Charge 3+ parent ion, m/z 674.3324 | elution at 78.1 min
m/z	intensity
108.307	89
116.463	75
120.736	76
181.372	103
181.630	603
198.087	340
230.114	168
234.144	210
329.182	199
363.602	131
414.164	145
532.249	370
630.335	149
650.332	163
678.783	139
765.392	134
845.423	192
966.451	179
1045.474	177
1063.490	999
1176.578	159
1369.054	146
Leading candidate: GSALGMVTQLPSNDETSVSK 90%
Modifications: none
Formula: C83H141N23O33S
Error: -1.4 ppm
Intensity explained: 67%
Backbone bonds with an ion: 6 of 19
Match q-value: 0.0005
Stretches of unproven order: G1-L4, G5-Q9, S12-D14, E15-V18, S19-K20
Peaks accounted for:
b3-H2O: 198.09
internal TQ: 230.11
y2: 234.14
b4: 329.18
internal PSND: 414.16
y10(2+): 532.25
y6: 650.33
b9: 845.42
y9: 966.45
y10-H2O: 1045.47
y10: 1063.49
y11: 1176.58

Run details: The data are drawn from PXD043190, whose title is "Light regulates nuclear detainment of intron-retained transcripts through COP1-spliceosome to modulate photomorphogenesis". This sample is of Arabidopsis thaliana origin. The proteins were cleaved with trypsin. How were the spectra acquired? On Orbitrap Fusion, using HCD.